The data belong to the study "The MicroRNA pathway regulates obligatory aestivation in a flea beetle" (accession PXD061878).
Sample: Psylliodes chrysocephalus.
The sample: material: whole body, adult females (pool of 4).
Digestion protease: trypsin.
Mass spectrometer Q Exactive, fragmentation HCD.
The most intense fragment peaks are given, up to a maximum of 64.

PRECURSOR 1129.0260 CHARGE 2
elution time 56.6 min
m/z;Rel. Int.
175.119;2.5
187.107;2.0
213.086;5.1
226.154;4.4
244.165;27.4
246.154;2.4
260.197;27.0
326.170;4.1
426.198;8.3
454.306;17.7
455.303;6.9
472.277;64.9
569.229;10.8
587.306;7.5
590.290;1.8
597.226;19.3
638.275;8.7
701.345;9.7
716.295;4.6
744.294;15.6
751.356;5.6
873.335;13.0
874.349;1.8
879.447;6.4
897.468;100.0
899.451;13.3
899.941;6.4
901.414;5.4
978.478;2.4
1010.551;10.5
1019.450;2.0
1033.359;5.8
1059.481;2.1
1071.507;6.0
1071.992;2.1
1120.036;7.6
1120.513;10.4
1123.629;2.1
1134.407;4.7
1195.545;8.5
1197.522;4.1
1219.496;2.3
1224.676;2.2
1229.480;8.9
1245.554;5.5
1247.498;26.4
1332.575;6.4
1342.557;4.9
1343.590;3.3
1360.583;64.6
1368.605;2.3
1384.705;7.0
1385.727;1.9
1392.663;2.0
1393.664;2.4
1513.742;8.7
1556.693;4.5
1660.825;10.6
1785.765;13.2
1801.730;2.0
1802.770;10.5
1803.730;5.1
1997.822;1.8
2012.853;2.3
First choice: DGESAHFEC[Carbamidomethyl]TLIPVNDPDLK
Probability: 0.99
Formula: C97H149N25O35S
Theoretical neutral mass: 2256.0369 Da
Error: +0.3 ppm
Intensity explained: 78%
Bond coverage: 14 of 19
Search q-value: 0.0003
Protein: Titin (PSYICH_LOCUS13344, A0A9P0D1M7)
Protein positions: 3125-3144
Neutral mass: 2256.037 Da
Residues whose order the peaks leave open: G2-E3, S4-A5, P13-V14, P17-D18, L19-K20
Interpreted peaks:
y2+ +LK: 260.197
y4+ +PD: 472.277
y5+ +D: 587.306
y6+ +N: 701.345
y8+ +PV: 897.468
y9+ +I: 1010.551
y10+ +L: 1123.629
y11+ +T: 1224.676
y12+ +C[Carbamidomethyl]: 1384.705
y13+ +E: 1513.742
y14+ +F: 1660.825
y15++ +H: 899.451
y17++ +SA: 978.478
y19++ +GE: 1071.507
b6+: 597.226
b7+ +F: 744.294
b8+ +E: 873.335
b9+ +C[Carbamidomethyl]: 1033.359
b10+ +T: 1134.407
b11+ +L: 1247.498
b12+ +I: 1360.583
b14+ +PV: 1556.693
b16+ +ND: 1785.765
b18+ +PD: 1997.822
y8-H2O+: 879.447
b11-H2O+: 1229.480
b12-H2O+: 1342.557
a6+: 569.229
a7+: 716.295
a11+: 1219.496
precursor-H2O++: 1120.036
precursor-NH3++: 1120.513
internal-DP: 213.086
internal-PDL: 326.170
internal-PVND: 426.198
internal-PVNDPD: 638.275